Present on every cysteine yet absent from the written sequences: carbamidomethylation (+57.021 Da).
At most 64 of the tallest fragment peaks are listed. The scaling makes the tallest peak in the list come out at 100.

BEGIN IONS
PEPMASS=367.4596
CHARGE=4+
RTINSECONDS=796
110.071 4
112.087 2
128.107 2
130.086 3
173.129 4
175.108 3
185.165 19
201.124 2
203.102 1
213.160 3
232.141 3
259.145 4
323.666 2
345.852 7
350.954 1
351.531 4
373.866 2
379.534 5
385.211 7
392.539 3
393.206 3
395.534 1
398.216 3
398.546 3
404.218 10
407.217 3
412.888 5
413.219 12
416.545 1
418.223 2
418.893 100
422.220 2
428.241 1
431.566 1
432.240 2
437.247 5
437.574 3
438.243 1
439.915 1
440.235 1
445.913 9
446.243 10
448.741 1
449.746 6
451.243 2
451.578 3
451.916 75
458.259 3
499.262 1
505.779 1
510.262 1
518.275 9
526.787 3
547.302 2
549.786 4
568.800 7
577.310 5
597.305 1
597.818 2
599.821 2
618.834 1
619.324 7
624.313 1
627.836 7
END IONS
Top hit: IVTTHIREREGR
Confidence: 99%
Modified residues: none; Error: -1.4 ppm; Matched intensity: 70%; Bond coverage: 8 of 11; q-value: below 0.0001; Observed mass: 1465.809 Da
Ion assignments: y2 (232.141) | y4²⁺ (259.145) | y5²⁺ (323.666) | y7²⁺ (458.259) | y8²⁺ (526.787) | y8³⁺ (351.531) | y9²⁺ (577.310) | y9³⁺ (385.211) | y10²⁺ (627.836) | y10³⁺ (418.893) | y11³⁺ (451.916) | b2 (213.160) | y6-NH3²⁺ (393.206) | y7-NH3²⁺ (449.746) | y8-NH3²⁺ (518.275) | y9-NH3²⁺ (568.800) | y10-H2O²⁺ (618.834) | y10-NH3²⁺ (619.324) | a2 (185.165) | int(VT-CO) (173.129) | int(TT-CO) (175.108) | int(VT) (201.124) | int(TT) (203.102) | imm. H (110.071) | imm. R-NH3 (112.087)

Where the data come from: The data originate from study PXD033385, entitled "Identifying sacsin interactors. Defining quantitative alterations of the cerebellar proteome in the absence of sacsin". Species in the dataset: Homo sapiens and Mus musculus. The sample: strain: C57BL/6; material: cerebellum; genotype: wild type; extract: whole tissue lysate (8 M urea); method: Orbitrap Exploris 480. Proteolysis: trypsin. The peptide ions were fragmented by HCD.